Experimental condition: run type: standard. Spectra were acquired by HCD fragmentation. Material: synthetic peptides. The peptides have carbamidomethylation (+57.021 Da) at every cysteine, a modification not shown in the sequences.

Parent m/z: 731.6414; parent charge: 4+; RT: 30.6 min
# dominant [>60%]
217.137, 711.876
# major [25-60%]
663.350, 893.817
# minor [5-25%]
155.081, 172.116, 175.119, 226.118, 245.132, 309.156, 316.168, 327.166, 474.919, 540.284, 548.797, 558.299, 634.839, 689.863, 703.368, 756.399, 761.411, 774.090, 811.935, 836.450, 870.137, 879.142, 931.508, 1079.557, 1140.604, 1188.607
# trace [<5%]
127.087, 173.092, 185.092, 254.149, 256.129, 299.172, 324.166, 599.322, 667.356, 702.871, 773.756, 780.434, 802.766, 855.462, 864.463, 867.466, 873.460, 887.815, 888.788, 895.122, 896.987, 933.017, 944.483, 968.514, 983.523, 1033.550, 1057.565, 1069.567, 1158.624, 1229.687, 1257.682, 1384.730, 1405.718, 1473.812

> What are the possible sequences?
MLATTSPRTTAGLTVPGATPSRPTPGAASR
Estimated confidence: high, 99%

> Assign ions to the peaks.
127.09: internal-PG-CO | 155.08: internal-PG | 173.09: internal-AT | 175.12: y1 | 185.09: internal-SP | 217.14: a2 | 226.12: internal-PGA | 245.13: b2 | 254.15: internal-VPG | 256.13: internal-TPG | 316.17: b3 | 327.17: internal-PGAT | 474.92: y15³⁺ | 540.28: y6-H2O | 548.80: y11²⁺ | 558.30: y6 | 599.32: y12²⁺ | 634.84: y13²⁺ | 663.35: y14²⁺ | 702.87: y15-H2O²⁺ | 703.37: y15-NH3²⁺ | 711.88: y15²⁺ | 756.40: y8 | 761.41: y16²⁺ | 773.76: y24³⁺ | 774.09: y24³⁺ iso1 | 802.77: y25³⁺ | 811.94: y17²⁺ | 836.45: y26³⁺ | 864.46: b27³⁺ | 870.14: y27³⁺ | 893.82: y28³⁺ | 896.99: y19²⁺ | 931.51: y29³⁺ | 1033.55: y22²⁺ | 1079.56: y11-NH3 | 1188.61: b12 | 1384.73: b14-H2O | 1405.72: y15-NH3

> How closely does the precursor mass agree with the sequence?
+0.7 ppm, based on a calculated m/z of 731.6409.